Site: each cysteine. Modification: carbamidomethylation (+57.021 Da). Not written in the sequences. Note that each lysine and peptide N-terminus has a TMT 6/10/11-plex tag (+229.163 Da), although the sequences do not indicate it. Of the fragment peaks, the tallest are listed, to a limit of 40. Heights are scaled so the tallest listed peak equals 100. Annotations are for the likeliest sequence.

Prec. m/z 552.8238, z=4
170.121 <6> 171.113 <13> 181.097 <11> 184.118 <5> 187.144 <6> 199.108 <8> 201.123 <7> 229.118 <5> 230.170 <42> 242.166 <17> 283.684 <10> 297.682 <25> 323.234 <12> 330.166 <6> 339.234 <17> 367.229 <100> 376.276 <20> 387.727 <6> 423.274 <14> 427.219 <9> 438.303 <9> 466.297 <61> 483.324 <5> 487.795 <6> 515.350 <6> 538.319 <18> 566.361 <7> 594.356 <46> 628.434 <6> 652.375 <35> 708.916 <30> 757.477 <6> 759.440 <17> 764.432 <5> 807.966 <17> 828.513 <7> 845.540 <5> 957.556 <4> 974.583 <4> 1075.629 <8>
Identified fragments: internal-PT-28 = 171.113 | internal-PT-18 = 181.097 | b1^2+ = 184.118 | internal-PT = 199.108 | internal-LD-28 = 201.123 | internal-LD = 229.118 | cleaved tag = 230.170 | b3^2+ = 297.682 | y3^2+ = 323.234 | internal-TLD = 330.166 | a1 = 339.234 | b1 = 367.229 | y1 = 376.276 | b5-18^2+ = 387.727 | y5^2+ = 423.274 | internal-PTLD = 427.219 | a2 = 438.303 | b2 = 466.297 | y6^2+ = 487.795 | y2-17 = 515.350 | y7^2+ = 538.319 | a3 = 566.361 | b3 = 594.356 | y3-17 = 628.434 | y9^2+ = 652.375 | y10^2+ = 708.916 | y4-17 = 757.477 | y11^2+ = 759.440 | y12^2+ = 807.966 | y5-17 = 828.513 | y5 = 845.540 | y6-17 = 957.556 | y6 = 974.583 | y7 = 1075.629
Matches:
- HVQPTLDLTEAELRK 99%
Modifications: only the fixed ones
Formula: C92[13C]8H168N24[15N]2O29
Theoretical neutral mass: 2207.2680 Da
Error: -0.8 ppm
Explained intensity: 92%
Bond coverage: 11 of 14
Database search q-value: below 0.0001
Observed mass: 2207.266 Da
Order taken from the database: D7-L8, A11-E12, L13-R14

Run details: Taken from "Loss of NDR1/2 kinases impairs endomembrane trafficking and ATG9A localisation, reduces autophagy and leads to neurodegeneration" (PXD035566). The sample is from Mus musculus. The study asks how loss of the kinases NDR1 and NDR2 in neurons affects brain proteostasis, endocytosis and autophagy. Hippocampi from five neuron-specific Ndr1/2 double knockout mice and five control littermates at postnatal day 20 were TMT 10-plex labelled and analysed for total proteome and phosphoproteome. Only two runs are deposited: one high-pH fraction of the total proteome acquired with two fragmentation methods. Conditions of this sample: strain: C57BL/6J background; material: hippocampus; time: postnatal day 20; extract: total proteome (phospho-enrichment flow-through), high-pH reversed-phase fraction; tmt mix: 5 control and 5 Ndr1/2 double knockout hippocampi; fraction: high-pH fraction 4. Digestion enzyme: trypsin. Peptides were fragmented with HCD and the spectra were recorded on Orbitrap Eclipse.